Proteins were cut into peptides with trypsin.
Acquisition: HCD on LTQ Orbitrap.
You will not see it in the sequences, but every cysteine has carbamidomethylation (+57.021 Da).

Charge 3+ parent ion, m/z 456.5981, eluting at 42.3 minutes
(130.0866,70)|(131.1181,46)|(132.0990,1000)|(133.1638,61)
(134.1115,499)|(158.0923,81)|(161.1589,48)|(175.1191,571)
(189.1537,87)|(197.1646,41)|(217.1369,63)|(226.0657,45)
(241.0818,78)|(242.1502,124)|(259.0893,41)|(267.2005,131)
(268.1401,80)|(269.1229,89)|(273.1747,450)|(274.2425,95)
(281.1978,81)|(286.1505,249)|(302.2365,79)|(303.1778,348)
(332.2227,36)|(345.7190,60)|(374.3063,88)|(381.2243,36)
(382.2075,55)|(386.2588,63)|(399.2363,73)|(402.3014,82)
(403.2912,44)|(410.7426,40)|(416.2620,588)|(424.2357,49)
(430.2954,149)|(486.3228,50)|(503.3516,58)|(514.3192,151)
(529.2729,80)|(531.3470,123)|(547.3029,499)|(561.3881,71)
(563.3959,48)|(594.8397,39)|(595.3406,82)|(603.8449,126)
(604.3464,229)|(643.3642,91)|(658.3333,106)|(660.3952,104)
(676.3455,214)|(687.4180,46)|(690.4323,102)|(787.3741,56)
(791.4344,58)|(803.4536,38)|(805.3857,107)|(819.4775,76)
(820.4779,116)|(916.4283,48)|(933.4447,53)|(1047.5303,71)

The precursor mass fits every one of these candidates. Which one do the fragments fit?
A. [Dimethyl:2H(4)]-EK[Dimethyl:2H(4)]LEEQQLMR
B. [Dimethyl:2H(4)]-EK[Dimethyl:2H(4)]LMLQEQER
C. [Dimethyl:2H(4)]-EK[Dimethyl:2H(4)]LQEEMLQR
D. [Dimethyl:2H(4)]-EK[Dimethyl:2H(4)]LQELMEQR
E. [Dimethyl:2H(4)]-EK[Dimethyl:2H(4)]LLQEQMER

Result: C, [Dimethyl:2H(4)]-EK[Dimethyl:2H(4)]LQEEMLQR. Matched b and y ions by option: 4 for A, 3 for B, 9 for C, 7 for D and 3 for E.

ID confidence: high
Peaks accounted for:
y1: 175.1191
y2: 303.1778
y3: 416.2620
y4: 547.3029
y5: 676.3455
y6: 805.3857
y7: 933.4447
y9(2+): 603.8449
b4: 563.3959
y1-NH3: 158.0923
y2-NH3: 286.1505
y3-NH3: 399.2363
y5-H2O: 658.3333
y6-H2O: 787.3741
y7-NH3: 916.4283
y9-H2O(2+): 594.8397
a1: 134.1115
internal LQ: 242.1502
internal K[Dimethyl:2H(4)]L: 274.2425
internal K[Dimethyl:2H(4)]LQ: 402.3014
internal K[Dimethyl:2H(4)]LQE: 531.3470